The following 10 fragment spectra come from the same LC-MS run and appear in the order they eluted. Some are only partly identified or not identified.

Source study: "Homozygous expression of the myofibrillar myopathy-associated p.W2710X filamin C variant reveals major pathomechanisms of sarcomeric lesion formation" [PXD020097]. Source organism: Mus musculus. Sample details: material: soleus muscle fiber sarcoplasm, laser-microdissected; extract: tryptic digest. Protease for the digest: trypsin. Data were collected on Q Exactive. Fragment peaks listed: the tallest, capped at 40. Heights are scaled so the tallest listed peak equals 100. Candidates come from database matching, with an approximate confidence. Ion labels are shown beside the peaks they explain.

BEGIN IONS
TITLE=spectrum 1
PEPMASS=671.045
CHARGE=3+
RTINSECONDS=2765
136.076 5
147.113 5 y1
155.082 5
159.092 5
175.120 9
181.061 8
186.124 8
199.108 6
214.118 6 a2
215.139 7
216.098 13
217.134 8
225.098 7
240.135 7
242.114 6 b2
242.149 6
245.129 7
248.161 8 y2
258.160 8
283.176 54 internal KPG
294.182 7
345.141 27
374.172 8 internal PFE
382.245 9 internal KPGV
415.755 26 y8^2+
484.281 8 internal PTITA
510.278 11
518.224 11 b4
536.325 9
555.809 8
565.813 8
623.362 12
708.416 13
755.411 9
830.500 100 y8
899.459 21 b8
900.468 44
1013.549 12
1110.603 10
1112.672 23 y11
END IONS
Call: [+57.0215]-SPFEKPGVPGKPTITAVTK - less likely
Measured neutral mass: 2010.113 Da

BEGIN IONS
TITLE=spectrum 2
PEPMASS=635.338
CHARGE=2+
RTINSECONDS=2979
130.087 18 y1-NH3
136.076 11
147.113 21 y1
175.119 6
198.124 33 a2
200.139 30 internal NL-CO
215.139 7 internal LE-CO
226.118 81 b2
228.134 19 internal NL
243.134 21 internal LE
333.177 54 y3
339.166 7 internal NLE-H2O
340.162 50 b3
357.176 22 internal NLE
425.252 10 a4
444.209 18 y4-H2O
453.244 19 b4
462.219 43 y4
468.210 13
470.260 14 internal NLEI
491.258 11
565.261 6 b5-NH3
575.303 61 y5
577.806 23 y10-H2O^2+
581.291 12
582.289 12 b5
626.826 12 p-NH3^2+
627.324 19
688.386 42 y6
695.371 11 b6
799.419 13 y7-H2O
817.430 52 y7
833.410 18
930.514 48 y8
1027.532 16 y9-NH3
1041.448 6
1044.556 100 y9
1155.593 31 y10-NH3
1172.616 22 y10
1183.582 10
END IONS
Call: PQNLEILEGEK - almost certain
Calculated monoisotopic mass: 1268.6612 Da
Backbone bonds with an ion: 9 of 10
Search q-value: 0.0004
Measured neutral mass: 1268.661 Da
Stretches of unproven order: G9-E10

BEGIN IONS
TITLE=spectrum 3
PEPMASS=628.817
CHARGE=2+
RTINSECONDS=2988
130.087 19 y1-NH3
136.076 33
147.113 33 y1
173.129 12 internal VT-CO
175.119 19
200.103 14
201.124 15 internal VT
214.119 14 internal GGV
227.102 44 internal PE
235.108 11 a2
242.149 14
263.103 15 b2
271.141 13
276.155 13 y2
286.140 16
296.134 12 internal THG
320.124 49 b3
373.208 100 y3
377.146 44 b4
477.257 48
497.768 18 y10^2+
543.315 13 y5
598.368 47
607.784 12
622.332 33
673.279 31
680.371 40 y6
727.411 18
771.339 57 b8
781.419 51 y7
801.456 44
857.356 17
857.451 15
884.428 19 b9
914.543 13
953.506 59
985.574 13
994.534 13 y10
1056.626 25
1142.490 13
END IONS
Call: [+27.9949]-SFGGVTHGLPEK - highly likely
Calculated monoisotopic mass: 1255.6197 Da
Backbone bonds with an ion: 10 of 11
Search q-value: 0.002
Measured neutral mass: 1255.619 Da
Stretches of unproven order: S1-F2

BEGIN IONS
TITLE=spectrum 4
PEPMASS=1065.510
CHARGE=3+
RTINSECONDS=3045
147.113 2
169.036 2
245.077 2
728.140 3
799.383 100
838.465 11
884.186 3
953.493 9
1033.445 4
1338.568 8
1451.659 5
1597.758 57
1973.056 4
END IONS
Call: unidentified
Measured neutral mass: 3193.508 Da

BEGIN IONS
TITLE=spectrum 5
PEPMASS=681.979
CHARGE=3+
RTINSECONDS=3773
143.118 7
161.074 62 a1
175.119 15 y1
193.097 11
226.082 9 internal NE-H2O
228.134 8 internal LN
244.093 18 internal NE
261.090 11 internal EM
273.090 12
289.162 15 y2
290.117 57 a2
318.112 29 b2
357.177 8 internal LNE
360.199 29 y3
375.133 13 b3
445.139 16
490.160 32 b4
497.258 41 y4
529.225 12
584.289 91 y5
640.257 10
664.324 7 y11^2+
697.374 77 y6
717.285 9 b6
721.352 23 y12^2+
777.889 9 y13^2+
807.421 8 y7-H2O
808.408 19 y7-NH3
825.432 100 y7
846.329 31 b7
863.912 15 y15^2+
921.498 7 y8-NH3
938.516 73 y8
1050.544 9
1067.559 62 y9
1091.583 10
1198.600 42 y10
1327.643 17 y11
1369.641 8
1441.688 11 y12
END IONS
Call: [+57.0215]-MEGDLNEMEIQLSHANR - about even; else M[+57.0215]EGDLNEMEIQLSHANR - less likely
The peaks do not settle the modification site.
Measured neutral mass: 2042.915 Da

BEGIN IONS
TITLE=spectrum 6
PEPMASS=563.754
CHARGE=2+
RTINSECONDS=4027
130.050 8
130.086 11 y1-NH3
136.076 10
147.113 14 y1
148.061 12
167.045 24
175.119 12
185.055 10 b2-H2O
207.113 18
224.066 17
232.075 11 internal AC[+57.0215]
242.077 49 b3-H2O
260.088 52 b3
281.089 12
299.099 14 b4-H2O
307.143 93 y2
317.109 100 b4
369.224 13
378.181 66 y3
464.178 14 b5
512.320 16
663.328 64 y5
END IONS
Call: [+27.9949]-SSGGFVWAC[+57.0215]K - highly likely
Calculated monoisotopic mass: 1125.4913 Da
Backbone bonds with an ion: 6 of 9
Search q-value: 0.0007
Measured neutral mass: 1125.493 Da
Stretches of unproven order: S1-G3, V6-W7

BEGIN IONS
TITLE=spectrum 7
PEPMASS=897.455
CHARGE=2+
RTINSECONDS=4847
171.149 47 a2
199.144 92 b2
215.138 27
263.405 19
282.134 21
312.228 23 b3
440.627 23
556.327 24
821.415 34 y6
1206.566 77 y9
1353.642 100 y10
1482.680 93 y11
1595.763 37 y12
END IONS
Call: VVIEFNK[+27.9949]DQLEEFR - about even
Measured neutral mass: 1792.895 Da

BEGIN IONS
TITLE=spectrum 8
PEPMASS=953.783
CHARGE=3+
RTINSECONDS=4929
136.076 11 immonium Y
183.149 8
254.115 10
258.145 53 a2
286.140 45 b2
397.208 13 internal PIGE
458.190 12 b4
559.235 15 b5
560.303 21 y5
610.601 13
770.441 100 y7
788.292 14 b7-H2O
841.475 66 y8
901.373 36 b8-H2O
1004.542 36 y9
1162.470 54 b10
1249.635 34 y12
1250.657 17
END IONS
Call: [+57.0215]-VEGDTC[+57.0215]SLNEFSITGSTYAPIGEVQK - about even
Measured neutral mass: 2858.327 Da

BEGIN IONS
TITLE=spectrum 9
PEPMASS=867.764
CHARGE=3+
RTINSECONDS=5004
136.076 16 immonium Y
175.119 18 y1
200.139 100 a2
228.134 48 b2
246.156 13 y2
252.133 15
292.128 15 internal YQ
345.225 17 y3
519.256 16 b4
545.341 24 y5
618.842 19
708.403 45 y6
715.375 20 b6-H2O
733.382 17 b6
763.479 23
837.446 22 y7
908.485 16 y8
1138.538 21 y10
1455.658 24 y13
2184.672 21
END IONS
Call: [+57.0215]-GLYQLTINSVTTDDDAEYTVVAR - more likely than not
Measured neutral mass: 2600.270 Da

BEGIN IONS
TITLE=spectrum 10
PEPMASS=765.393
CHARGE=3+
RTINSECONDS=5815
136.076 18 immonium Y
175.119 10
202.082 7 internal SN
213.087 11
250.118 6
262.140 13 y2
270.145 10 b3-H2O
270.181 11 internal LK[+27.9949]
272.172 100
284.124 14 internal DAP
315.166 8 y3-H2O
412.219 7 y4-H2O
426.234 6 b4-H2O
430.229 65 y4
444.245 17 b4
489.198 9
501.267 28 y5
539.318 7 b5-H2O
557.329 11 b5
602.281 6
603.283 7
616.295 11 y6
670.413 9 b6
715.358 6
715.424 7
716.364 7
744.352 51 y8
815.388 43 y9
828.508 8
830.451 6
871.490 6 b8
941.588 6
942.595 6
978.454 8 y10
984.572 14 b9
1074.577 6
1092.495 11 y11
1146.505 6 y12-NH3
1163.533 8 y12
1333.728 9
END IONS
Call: SSLK[+27.9949]LLSNLFANYAGADAPADK - highly likely
Calculated monoisotopic mass: 2293.1590 Da
Backbone bonds with an ion: 14 of 21
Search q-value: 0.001
Measured neutral mass: 2293.157 Da
Stretches of unproven order: S1-K4, S7-N8, G15-A16, P19-A20, D21-K22